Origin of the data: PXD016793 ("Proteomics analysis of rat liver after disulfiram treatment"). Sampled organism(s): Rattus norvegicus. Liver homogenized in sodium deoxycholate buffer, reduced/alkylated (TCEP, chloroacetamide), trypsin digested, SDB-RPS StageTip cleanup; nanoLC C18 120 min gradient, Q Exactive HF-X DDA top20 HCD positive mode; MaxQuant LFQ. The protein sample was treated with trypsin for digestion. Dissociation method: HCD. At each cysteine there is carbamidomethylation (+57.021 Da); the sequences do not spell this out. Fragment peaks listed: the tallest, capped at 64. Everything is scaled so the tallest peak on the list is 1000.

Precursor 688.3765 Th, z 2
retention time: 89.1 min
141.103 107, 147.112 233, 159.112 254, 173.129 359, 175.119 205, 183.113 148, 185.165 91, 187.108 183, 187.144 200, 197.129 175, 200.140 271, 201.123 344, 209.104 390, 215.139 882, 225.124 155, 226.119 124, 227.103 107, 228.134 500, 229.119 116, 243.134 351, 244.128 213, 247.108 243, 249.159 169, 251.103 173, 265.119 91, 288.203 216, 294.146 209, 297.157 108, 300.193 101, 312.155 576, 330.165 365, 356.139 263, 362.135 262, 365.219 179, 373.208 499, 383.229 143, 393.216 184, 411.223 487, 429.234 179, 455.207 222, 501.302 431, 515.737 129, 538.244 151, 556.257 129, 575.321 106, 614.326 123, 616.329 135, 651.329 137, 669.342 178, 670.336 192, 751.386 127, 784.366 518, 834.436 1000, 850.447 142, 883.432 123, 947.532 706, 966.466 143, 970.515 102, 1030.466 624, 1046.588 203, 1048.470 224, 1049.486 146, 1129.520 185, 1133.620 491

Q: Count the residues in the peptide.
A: Residues: 12.

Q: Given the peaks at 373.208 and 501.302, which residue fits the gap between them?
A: A residue mass of 128.095, that of lysine (K), matches the observed gap of 128.094.

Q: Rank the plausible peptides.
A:
1. ELSVIFADKPEK | 99%

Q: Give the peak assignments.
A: {"y1": 147.11, "int. SV-CO": 159.11, "int. LS-CO": 173.13, "int. LS-H2O": 183.11, "int. SV": 187.11, "int. LS": 201.12, "a2": 215.14, "b2-H2O": 225.12, "int. PE": 227.10, "b2": 243.13, "int. DK": 244.13, "int. LSV": 300.19, "b3-H2O": 312.16, "b3": 330.17, "y3": 373.21, "b4-H2O": 411.22, "b4": 429.23, "y4": 501.30, "y5": 616.33, "y6-NH3": 670.34, "y7": 834.44, "y9": 1046.59, "y10": 1133.62}

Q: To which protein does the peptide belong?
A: Long-chain-fatty-acid--CoA ligase 1 (Acsl1, P18163), residues 195 to 206.

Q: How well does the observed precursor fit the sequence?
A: A theoretical m/z of 688.3770 puts the error at -0.8 ppm.

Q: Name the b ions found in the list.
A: b2, b3 and b4.